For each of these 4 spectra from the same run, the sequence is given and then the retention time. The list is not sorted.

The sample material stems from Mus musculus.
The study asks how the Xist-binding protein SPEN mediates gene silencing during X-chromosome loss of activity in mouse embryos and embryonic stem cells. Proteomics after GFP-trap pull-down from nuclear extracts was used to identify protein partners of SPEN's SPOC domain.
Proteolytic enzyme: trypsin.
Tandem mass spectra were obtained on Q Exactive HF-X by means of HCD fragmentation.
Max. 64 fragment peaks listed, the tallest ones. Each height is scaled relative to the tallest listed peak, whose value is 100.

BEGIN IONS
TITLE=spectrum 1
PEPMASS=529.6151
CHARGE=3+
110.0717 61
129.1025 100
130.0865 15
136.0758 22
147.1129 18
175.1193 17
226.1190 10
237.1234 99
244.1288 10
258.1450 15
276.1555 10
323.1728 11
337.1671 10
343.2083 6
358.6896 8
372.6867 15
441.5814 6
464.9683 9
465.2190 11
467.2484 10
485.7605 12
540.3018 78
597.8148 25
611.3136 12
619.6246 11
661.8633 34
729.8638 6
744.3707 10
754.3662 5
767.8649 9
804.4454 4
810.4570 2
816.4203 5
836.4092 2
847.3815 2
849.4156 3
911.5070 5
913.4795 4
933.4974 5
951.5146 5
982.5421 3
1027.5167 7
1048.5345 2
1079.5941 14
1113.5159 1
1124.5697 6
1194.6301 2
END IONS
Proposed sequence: TYKDPATLRQHEK - very high, 99%
Explained peaks: imm(H) = 110.07; y1-H2O = 129.10; y1-NH3 = 130.09; imm(Y) = 136.08; y1 = 147.11; a2 = 237.12; internal-KD = 244.13; y2-H2O = 258.15; y2 = 276.16; y9^2 = 540.30; y10^2 = 597.81; y11^2 = 661.86; y6 = 810.46; y7 = 911.51; y8 = 982.54; y9 = 1079.59; y10 = 1194.63
Elution time: 20.5 minutes

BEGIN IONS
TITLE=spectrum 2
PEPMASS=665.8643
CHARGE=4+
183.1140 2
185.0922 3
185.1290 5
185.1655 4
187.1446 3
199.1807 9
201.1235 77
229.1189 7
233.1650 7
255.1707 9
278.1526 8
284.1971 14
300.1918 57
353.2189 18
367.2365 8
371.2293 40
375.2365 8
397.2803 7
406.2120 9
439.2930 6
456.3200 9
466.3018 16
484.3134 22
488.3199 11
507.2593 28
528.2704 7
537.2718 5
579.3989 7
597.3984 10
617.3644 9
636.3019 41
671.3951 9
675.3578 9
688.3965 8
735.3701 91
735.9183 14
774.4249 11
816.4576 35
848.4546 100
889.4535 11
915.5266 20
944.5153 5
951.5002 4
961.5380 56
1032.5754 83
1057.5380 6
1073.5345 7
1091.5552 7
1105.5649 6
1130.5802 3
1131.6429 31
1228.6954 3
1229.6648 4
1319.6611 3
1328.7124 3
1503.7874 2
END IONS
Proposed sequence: NYRQLVDTTVELANKVGAAEIISR - very high, 99%
Explained peaks: y3 = 375.24; y4 = 488.32; b9-H2O^2 = 537.27; y5 = 617.36; y13^2 = 671.40; b5 = 675.36; y6 = 688.40; y14^2 = 735.92; b6 = 774.42; y8 = 816.46; b7 = 889.45; y9 = 915.53; b17^2 = 951.50; b9-H2O = 1073.53; b9 = 1091.56; y12 = 1228.70; b11 = 1319.66; b13 = 1503.79
Likely also present: SLVALLVETQMK (2+, m/z 666.38): b2 = 201.12; y2 = 278.15; b3 = 300.19; b4 = 371.23; y3 = 406.21; b5 = 484.31; y4 = 507.26; b6 = 597.40; y5 = 636.30; y6 = 735.37; y7 = 848.45; y8 = 961.54; y9 = 1032.58; y10 = 1131.64
Elution time: 80.2 minutes

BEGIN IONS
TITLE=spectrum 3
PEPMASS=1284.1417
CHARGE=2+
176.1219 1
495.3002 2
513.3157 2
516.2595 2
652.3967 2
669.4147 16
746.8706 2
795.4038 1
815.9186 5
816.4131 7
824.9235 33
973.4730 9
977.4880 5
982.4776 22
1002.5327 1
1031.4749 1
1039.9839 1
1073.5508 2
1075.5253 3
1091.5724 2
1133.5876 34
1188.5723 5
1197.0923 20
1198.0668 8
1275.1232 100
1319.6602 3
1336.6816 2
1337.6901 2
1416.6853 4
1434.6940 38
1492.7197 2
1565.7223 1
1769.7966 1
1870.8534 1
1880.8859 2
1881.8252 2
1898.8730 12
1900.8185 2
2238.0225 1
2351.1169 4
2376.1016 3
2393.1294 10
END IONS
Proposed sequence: YLVLDEADRMLDMGFEPQIRR - very high, 99%
Explained peaks: internal-PQIR = 495.30; internal-DRML = 516.26; y5-NH3 = 652.40; y5 = 669.41; y12^2 = 746.87; y13-H2O^2 = 815.92; y13-NH3^2 = 816.41; y13^2 = 824.92; y16-H2O^2 = 973.47; y16^2 = 982.48; y8 = 1002.53; y17-NH3^2 = 1031.47; y17^2 = 1039.98; b9 = 1075.53; y9 = 1133.59; b10-H2O = 1188.57; b20^2 = 1197.09; prec-H2O^2 = 1275.12; b11 = 1319.66; b12-H2O = 1416.69; b12 = 1434.69; y12 = 1492.72; b13 = 1565.72; b15 = 1769.80; a16 = 1870.85; b16-H2O = 1880.89; b16-NH3 = 1881.83; b16 = 1898.87; b20-NH3 = 2376.10; b20 = 2393.13
Elution time: 81.1 minutes

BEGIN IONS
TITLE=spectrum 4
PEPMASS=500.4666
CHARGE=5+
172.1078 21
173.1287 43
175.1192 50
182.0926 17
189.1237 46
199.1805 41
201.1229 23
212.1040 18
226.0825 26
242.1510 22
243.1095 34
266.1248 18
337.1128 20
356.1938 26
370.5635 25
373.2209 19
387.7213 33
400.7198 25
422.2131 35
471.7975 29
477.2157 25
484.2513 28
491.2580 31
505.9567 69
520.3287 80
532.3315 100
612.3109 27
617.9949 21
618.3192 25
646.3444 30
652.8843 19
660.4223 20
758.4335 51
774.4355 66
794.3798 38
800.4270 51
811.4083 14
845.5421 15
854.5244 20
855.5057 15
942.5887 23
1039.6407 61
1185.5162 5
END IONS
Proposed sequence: LGANQENQQPNHQPPGKKPFLR - very high, 99%
Explained peaks: y1 = 175.12; internal-PN = 212.10; b3 = 242.15; internal-NQ = 243.11; internal-HQ = 266.12; b4 = 356.19; y8^2 = 471.80; b5 = 484.25; y13^3 = 505.96; y9^2 = 520.33; y4 = 532.33; y11^2 = 652.88; y5 = 660.42; y13^2 = 758.43; y7 = 845.54; y8 = 942.59; y9 = 1039.64
Elution time: 26.8 minutes